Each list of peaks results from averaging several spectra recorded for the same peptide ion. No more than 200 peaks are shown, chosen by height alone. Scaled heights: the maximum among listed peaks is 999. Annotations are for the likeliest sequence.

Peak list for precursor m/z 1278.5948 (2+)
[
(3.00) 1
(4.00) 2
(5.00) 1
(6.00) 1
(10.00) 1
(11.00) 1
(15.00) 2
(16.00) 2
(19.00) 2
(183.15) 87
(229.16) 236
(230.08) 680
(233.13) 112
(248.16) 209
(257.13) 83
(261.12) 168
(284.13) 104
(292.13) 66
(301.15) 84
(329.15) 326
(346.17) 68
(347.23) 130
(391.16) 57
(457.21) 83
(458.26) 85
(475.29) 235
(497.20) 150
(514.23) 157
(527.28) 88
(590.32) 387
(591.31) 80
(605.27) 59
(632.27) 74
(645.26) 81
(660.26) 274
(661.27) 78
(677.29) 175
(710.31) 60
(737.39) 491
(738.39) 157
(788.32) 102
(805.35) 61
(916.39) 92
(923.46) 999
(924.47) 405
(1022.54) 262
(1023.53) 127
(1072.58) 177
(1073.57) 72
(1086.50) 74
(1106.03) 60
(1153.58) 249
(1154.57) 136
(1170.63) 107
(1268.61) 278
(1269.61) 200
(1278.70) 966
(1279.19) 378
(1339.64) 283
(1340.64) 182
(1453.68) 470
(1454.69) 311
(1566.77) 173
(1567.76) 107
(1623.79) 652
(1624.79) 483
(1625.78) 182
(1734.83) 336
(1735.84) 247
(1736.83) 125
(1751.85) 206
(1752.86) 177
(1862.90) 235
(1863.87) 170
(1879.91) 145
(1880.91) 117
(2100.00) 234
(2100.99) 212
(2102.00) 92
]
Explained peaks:
248.16 y2+ +TK
347.23 y3+ +V
475.29 y4+ +Q
590.32 y5+ +D
737.39 y6+ +F
923.46 y7+ +W
1022.54 y8+ +V
1153.58 y9+ +M
1268.61 y10+ +D
1339.64 y11+ +A
1453.68 y12+ +N
1566.77 y13+ +L
1623.79 y14+ +G
1751.85 y15+ +Q
1879.91 y16+ +Q
2100.00 y18+ +GY
230.08 b2+ +DN
329.15 b3+ +V
457.21 b4+ +Q
514.23 b5+ +G
677.29 b6+ +Y
805.35 b7+ +Q
458.26 y4-NH3+
1734.83 y15-NH3+
1862.90 y16-NH3+
497.20 b5-NH3+
660.26 b6-NH3+
788.32 b7-NH3+
916.39 b8-NH3+
301.15 a3+
257.13 int QQ
292.13 int YQ
391.16 int FDQ
591.31 y5+ iso1
661.27 b6-NH3+ iso1
738.39 y6+ iso1
924.47 y7+ iso1
1023.53 y8+ iso1
1154.57 y9+ iso1
1269.61 y10+ iso1
1340.64 y11+ iso1
1454.69 y12+ iso1
1567.76 y13+ iso1
1624.79 y14+ iso1
1625.78 y14+ iso2
1735.84 y15-NH3+ iso1
1736.83 y15-NH3+ iso2
1752.86 y15+ iso1
1863.87 y16-NH3+ iso1
1880.91 y16+ iso1
2100.99 y18+ iso1
2102.00 y18+ iso2
Call: DNVQGYQQGLNADMVWFDQVTK
Confidence: confident, 99%
PTMs: none | Share of listed intensity explained: 80% | Cleavages seen: 19 of 21 | Stretches of unproven order: D1-N2, T21-K22

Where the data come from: The biological material was derived from Escherichia coli. The experiment used HCD for fragmentation.